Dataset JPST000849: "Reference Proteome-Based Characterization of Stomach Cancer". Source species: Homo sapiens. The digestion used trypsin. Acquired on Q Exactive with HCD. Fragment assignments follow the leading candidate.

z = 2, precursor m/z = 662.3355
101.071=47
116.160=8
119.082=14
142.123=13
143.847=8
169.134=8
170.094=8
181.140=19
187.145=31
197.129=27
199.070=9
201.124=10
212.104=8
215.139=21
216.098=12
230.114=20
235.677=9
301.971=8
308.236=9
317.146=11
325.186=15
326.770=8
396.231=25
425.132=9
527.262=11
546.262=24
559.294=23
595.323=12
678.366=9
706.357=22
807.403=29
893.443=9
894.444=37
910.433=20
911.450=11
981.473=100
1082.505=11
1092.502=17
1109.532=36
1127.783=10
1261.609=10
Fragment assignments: 101.07 = imm Q, 181.14 = y1, 187.15 = a2, 197.13 = b2-H2O, 212.10 = internal-TQ-H2O, 215.14 = b2, 216.10 = internal-QS, 230.11 = internal-TQ, 317.15 = internal-TQS, 325.19 = b3-H2O, 396.23 = y3, 546.26 = y9-H2O++, 559.29 = y4, 706.36 = y5, 807.40 = y6, 894.44 = y7, 910.43 = b8-H2O, 981.47 = y8, 1092.50 = y9-NH3, 1109.53 = y9
Top hit: LTQSSTFYSQR(+6.02)
Confidence: secure
Lower-ranked matches: nothing close
Modifications: a heavy SILAC label on R11
Chemical formula: C51[13C]6H88N16O20
Precursor mass error: +0.2 ppm
Intensity explained: 73%
Protein: Mitochondrial inner membrane m-AAA protease component paraplegin (SPG7, Q9UQ90)
Taxon: Homo sapiens
Precursor neutral mass: 1322.656 Da
Residues the ladder does not order: L1-T2, S9-Q10